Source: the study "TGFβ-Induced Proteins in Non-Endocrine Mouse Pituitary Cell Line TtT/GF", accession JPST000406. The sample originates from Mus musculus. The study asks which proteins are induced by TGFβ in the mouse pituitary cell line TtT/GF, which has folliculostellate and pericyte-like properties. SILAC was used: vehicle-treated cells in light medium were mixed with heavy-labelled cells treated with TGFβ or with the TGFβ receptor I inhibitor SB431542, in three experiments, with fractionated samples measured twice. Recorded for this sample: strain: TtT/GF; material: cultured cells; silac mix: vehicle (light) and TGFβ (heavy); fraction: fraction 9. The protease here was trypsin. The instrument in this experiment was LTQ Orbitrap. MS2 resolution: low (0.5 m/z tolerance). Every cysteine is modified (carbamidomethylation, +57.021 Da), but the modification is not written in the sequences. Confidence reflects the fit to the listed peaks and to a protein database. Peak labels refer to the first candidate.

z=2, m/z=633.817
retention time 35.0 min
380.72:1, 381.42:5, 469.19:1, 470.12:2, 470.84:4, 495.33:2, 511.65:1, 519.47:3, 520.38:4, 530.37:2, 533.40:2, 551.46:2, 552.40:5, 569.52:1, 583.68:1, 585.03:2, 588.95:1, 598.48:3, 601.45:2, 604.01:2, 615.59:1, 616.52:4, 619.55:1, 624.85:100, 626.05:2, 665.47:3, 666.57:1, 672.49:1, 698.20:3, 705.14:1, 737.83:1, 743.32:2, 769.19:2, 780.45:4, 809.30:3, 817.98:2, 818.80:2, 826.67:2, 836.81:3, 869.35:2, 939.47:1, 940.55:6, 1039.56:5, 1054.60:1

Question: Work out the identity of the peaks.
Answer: 381.42 y3 +PMK[Label:13C(6)] | 495.33 y4 +N | 552.40 y5 +G | 665.47 y6 +L | 780.45 y7 +D | 940.55 y8 +C | 470.84 y8(2+) | 1039.56 y9 +V | 520.38 y9(2+) | 624.85 p-H2O(2+) | 666.57 y6 iso1

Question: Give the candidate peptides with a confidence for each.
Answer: QVVCDLGNPMK[Label:13C(6)] [very high]